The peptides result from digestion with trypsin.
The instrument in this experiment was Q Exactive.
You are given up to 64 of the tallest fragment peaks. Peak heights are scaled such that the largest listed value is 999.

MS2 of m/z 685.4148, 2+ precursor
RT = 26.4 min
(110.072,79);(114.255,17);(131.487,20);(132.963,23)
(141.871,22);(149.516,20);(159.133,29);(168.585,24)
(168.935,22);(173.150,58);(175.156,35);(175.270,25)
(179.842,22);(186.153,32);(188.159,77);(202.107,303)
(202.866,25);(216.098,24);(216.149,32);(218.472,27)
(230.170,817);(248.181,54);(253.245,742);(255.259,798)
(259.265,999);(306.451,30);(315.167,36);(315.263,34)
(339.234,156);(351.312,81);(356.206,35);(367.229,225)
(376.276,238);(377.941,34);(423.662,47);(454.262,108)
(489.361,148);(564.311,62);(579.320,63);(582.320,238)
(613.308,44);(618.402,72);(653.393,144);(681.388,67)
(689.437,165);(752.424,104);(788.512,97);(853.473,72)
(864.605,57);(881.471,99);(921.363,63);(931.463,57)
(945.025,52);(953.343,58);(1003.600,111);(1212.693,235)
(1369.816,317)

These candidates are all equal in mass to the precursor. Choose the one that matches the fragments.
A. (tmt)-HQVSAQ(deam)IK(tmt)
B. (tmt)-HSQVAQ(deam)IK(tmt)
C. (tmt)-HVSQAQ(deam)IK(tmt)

Option B: (tmt)-HSQVAQ(deam)IK(tmt).

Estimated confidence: 0.99
Fragment matches:
110.072: imm(H)
230.170: intact tag
315.167: int(SQV)
339.234: a(1)
367.229: b(1)
376.276: y(1)
454.262: b(2)
489.361: y(2)
564.311: b(3)-H2O
582.320: b(3)
618.402: y(3)
653.393: a(4)
681.388: b(4)
689.437: y(4)
752.424: b(5)
788.512: y(5)
853.473: a(6)
881.471: b(6)
1003.600: y(7)
1369.816: p